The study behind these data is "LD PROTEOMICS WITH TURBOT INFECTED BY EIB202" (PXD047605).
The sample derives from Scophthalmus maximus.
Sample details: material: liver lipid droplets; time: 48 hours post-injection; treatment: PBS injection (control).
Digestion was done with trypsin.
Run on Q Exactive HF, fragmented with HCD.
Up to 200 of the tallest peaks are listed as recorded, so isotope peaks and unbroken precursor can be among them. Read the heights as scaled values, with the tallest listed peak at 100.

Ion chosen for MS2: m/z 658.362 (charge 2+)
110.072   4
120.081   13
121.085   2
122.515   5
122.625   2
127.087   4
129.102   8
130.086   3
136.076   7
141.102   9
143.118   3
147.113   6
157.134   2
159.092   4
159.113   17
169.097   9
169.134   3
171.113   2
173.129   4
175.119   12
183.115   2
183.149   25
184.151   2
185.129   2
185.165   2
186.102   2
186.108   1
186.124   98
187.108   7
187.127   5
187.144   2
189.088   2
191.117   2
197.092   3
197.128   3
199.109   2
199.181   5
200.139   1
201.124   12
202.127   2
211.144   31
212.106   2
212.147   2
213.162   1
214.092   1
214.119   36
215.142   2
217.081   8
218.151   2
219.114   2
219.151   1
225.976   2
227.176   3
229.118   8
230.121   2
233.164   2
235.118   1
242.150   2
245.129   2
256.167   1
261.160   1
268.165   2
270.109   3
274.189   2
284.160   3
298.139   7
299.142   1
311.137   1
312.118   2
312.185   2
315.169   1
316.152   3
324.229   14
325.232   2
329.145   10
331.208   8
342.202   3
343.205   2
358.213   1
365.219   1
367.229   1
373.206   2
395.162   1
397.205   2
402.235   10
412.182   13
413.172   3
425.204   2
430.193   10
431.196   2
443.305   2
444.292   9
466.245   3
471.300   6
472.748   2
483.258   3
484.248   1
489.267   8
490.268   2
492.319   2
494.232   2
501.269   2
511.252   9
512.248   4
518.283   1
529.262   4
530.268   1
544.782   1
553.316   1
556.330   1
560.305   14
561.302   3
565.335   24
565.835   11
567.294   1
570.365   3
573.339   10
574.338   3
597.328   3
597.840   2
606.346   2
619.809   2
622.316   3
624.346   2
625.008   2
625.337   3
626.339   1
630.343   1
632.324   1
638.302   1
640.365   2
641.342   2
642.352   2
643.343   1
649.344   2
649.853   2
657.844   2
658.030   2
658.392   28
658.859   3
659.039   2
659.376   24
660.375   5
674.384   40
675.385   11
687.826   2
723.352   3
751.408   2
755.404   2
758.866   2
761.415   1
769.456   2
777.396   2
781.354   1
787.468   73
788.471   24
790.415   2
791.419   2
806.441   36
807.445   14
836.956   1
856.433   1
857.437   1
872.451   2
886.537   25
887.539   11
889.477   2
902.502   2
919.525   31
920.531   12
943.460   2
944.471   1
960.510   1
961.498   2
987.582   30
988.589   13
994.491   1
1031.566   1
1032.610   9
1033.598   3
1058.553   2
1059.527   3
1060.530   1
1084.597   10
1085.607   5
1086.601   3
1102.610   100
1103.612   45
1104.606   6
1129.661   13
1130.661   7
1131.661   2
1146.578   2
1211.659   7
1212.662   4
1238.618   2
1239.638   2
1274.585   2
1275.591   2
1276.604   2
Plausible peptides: {"NVDTVLTELGVR": "firm"}
Elemental formula: C56H98N16O20
Theoretical neutral mass: 1314.7143 Da
Explained intensity: 51%
Cleavages seen: 10 of 11
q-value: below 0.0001
Order not fixed by the main ion series: N1-V2
Explained peaks: 175.119 y1+, 274.189 y2+, 331.208 y3+, 444.292 y4+, 573.339 y5+, 674.384 y6+, 787.468 y7+, 886.537 y8+, 987.582 y9+, 1102.610 y10+, 214.119 b2+, 329.145 b3+, 430.193 b4+, 529.262 b5+, 642.352 b6+, 769.456 y7-H2O+, 1084.597 y10-H2O+, 197.092 b2-NH3+, 311.137 b3-H2O+, 312.118 b3-NH3+, 412.182 b4-H2O+, 511.252 b5-H2O+, 186.124 a2+, 501.269 a5+, 649.853 prec-NH3++, 143.118 LG-CO internal, 171.113 LG internal, 173.129 TV-CO internal, 183.115 TV-H2O internal, 185.165 VL-CO internal, 189.088 DT-CO internal, 201.124 TV internal, 213.162 VL internal, 217.081 DT internal, 298.139 VDT-H2O internal, 316.152 VDT internal, 187.127 a2+ 13C, 202.127 TV internal 13C, 299.142 VDT-H2O internal 13C, 431.196 b4+ 13C, 530.268 b5+ 13C, 574.338 y5+ 13C, 675.385 y6+ 13C, 788.471 y7+ 13C, 887.539 y8+ 13C, 988.589 y9+ 13C, 1085.607 y10-H2O+ 13C, 1086.601 y10-H2O+ 13C2, 1103.612 y10+ 13C, 1104.606 y10+ 13C2
Likely interfering peptide: SVPLLFVASPSAK, 2+, precursor 658.39. Ions: 147.113 y1+, 187.108 b2+, 218.151 y2+, 284.160 b3+, 402.235 y4+, 489.267 y5+, 560.305 y6+, 659.376 y7+, 806.441 y8+, 919.525 y9+, 1032.610 y10+, 1129.661 y11+